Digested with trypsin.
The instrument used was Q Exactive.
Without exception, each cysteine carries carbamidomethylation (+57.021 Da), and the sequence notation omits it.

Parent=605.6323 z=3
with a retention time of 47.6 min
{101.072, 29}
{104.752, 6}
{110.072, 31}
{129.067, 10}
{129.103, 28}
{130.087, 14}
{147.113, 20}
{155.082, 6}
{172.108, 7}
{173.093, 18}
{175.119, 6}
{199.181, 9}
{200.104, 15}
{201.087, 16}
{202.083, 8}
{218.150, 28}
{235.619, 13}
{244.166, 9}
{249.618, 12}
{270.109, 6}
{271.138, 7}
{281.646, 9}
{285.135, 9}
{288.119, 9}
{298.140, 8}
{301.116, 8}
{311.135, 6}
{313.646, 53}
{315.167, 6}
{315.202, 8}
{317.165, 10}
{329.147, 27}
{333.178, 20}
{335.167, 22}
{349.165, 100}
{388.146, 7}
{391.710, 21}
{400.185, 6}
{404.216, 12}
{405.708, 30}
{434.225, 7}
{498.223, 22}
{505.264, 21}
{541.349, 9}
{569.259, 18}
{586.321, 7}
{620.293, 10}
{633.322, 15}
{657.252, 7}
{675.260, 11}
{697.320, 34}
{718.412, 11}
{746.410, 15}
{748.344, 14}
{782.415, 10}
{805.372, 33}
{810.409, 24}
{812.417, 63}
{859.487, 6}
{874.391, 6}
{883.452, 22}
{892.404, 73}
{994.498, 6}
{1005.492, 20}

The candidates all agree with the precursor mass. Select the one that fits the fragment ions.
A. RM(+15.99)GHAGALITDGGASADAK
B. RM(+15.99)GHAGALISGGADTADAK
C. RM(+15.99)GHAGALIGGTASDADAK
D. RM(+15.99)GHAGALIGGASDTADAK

Answer: B
In terms of matched b and y ions, the counts are 16 for A, 19 for B, 15 for C and 17 for D.

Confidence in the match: high, 99%
Labelled peaks: y1 (147.113), y2 (218.150), y3 (333.178), y4 (404.216), y5 (505.264), y6 (620.293), y8 (748.344), y9 (805.372), y10 (892.404), y11 (1005.492), b4 (498.223), b4++ (249.618), b5 (569.259), b5++ (285.135), b6++ (313.646), b7 (697.320), b7++ (349.165), b8 (810.409), b8++ (405.708), y1-H2O (129.103), y1-NH3 (130.087), y3-H2O (315.167), y10-H2O (874.391), b4-CH4SO (434.225), b7-CH4SO (633.322), b8-CH4SO (746.410), a8 (782.415), internal AG-CO (101.072), internal AG (129.067), internal TA-H2O (155.082), internal TA (173.093), internal AGA (200.104), internal SGG (202.083), internal ADT-H2O (270.109), internal ADT (288.119), internal GGAD (301.116), immonium H (110.072)
Looks chimeric with: AEQAPEAAEAPK, charge 2, m/z 606.30; its peaks: b2 (201.087), y2 (244.166), y3 (315.202), b3 (329.147), b4 (400.185), y6 (586.321), y8 (812.417), y9 (883.452)